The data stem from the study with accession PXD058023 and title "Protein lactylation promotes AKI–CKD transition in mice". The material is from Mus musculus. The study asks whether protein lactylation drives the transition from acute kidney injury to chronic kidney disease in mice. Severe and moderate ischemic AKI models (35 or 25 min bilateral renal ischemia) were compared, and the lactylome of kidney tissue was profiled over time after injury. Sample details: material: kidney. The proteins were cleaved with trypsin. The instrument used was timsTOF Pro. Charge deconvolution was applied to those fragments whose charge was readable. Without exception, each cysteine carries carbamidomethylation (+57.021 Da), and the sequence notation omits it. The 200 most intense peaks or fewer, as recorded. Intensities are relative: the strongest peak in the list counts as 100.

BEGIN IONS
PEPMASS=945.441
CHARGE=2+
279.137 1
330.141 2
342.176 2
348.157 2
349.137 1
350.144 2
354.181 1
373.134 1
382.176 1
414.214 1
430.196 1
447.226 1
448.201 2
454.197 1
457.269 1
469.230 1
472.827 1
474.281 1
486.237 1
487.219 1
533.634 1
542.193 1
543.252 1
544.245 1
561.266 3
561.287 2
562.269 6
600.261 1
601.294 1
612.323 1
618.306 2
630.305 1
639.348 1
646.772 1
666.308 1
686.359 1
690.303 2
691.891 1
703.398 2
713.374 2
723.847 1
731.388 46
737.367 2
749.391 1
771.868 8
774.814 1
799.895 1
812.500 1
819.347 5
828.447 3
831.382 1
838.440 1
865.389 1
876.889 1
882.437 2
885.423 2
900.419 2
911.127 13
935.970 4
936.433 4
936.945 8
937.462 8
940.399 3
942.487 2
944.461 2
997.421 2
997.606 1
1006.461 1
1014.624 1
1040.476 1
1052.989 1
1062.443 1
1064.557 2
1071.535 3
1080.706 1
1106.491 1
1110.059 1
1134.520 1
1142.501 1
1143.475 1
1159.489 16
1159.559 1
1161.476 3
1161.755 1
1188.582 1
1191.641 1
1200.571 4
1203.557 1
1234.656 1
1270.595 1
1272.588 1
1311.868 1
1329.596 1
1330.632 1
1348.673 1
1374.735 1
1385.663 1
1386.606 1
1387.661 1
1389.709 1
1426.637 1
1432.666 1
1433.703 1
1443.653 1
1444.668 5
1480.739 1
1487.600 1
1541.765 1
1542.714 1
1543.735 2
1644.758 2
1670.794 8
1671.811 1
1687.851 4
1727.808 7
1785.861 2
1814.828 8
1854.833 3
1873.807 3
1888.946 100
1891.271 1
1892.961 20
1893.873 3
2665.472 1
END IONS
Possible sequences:
1. HFLYGLPNEEQ[+0.9840]GGVQGSG - 0.95
PTMs: deamidation on Q11; Molecular formula: C83H120N22O29; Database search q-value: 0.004; Species: Mus musculus; Precursor neutral mass: 1888.867 Da; Order not fixed by the main ion series: H1-Y4
Peak identities: 330.14 -> y4-18, 342.18 -> int. GGVQ, 348.16 -> y4, 373.13 -> int. NEE, 430.20 -> y5-17, 447.23 -> y5, 486.24 -> y6-18, 487.22 -> y6-17, 543.25 -> y7-18, 544.25 -> y7-17, 561.27 -> y7, 561.29 -> b4, 618.31 -> b5, 690.30 -> y8, 703.40 -> a6, 713.37 -> b6-18, 731.39 -> b6, 771.87 -> b14^2, 819.35 -> y9, 828.45 -> b7, 936.43 -> prec-18^2, 936.95 -> prec-17^2, 942.49 -> b8, 1062.44 -> y11, 1071.54 -> b9, 1159.49 -> y12, 1200.57 -> b10, 1272.59 -> y13, 1329.60 -> b11, 1426.64 -> b13-17, 1443.65 -> b13, 1542.71 -> b14, 1670.79 -> b15, 1671.81 -> b15 iso1, 1727.81 -> b16, 1814.83 -> b17